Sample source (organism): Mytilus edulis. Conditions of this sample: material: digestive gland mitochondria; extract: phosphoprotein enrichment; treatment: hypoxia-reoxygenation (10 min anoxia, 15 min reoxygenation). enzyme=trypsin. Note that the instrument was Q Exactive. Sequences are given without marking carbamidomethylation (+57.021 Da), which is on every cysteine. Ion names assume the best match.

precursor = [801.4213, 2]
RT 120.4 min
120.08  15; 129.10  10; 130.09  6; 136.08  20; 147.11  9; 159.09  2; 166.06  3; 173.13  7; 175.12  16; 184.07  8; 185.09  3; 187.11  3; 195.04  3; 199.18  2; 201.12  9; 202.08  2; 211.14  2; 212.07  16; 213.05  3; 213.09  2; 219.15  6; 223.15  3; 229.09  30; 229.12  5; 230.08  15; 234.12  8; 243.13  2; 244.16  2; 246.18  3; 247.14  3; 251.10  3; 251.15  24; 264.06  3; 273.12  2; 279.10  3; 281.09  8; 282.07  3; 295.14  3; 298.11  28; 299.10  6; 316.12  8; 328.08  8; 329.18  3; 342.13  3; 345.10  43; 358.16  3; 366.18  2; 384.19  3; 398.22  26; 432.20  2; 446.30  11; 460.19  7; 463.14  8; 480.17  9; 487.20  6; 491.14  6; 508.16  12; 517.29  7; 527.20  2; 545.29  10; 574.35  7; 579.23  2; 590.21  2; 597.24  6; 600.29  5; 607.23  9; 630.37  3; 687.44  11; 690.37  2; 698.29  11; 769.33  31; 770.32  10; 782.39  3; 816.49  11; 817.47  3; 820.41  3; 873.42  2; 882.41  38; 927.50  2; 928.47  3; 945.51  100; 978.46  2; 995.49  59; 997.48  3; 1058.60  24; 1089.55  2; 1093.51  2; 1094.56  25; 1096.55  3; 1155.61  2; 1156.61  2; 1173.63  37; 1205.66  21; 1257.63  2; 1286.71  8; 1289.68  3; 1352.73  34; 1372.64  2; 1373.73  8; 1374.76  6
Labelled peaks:
| m/z | ion |
|---|---|
| 147.11 | y1 +K |
| 246.18 | y2 +V |
| 446.30 | y4 +SL |
| 574.35 | y5 +Q |
| 687.44 | y6 +L |
| 816.49 | y7 +E |
| 945.51 | y8 +E |
| 1058.60 | y9 +L |
| 1173.63 | y10 +D |
| 1286.71 | y11 +I |
| 1373.73 | y12 +S |
| 229.09 | b2 +NN |
| 316.12 | b3 +S |
| 129.10 | y1-H2O |
| 130.09 | y1-NH3 |
| 927.50 | y8-H2O |
| 1155.61 | y10-H2O |
| 1156.61 | y10-NH3 |
| 212.07 | b2-NH3 |
| 298.11 | b3-H2O |
| 299.10 | b3-NH3 |
| 527.20 | b5-NH3 |
| 769.33 | b7-NH3 |
| 329.18 | int. LQS |
| 358.16 | int. DLE |
| 487.20 | int. DLEE |
Peptide: NNSIDLEELQSLVK
Probability: 0.99
Lower-ranked matches: nothing close
PTMs: none
Calculated mass: 1600.8308 Da
Matched intensity: 39%
Backbone bonds with an ion: 11 of 13
Observed mass: 1600.828 Da
Further peaks fit a co-eluting peptide: DNDYVIIATCFDR, charge 2, m/z 801.36; its peaks: y1 175.12, b2 230.08, b3 345.10, b4 508.16, y4 597.24, b5 607.23, y5 698.29, y7 882.41, y8 995.49, y9 1094.56, y11 1372.64